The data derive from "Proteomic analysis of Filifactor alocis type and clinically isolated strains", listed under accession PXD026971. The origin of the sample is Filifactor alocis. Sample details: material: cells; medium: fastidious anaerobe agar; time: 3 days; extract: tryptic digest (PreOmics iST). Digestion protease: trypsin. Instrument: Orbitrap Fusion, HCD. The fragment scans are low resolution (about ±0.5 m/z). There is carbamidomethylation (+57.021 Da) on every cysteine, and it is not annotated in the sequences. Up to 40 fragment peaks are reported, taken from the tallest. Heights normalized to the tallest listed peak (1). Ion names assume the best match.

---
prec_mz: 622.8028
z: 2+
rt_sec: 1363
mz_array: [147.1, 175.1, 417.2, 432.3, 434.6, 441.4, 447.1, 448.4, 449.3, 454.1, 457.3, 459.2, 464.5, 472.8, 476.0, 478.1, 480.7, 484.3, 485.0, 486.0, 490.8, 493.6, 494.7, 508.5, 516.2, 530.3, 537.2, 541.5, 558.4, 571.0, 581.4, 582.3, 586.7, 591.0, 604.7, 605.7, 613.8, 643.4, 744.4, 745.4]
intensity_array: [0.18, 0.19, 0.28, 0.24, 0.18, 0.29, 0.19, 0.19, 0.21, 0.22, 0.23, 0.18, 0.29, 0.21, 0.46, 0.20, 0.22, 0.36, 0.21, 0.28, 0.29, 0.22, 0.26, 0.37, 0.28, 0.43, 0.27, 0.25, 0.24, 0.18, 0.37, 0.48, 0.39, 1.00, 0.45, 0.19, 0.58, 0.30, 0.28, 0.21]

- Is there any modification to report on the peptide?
  Yes, specifically oxidation on M1.

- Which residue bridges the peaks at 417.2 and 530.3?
  The residue matching the gap of 113.1 is leucine or isoleucine (L/I), residue mass 113.1.

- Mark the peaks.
  y_1 at 175.1, y_4 at 417.2, y_8^2 at 441.4, y_9^2 at 485.0, y_5 at 530.3, prec-H2O^2 at 613.8, y_6 at 643.4, y_7 at 744.4

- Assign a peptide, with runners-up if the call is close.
  - M(+15.99)ESHTIIGQGR [90%]

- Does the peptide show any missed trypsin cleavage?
  No missed cleavages.

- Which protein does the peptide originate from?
  ABC transporter permease (HMPREF0389_01035, D6GQR0), residues 263 to 273.

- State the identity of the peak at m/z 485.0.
  The peak at m/z 485.0 is the ion y_9^2, which here means the last 9 residues (SHTIIGQGR), charge 2+.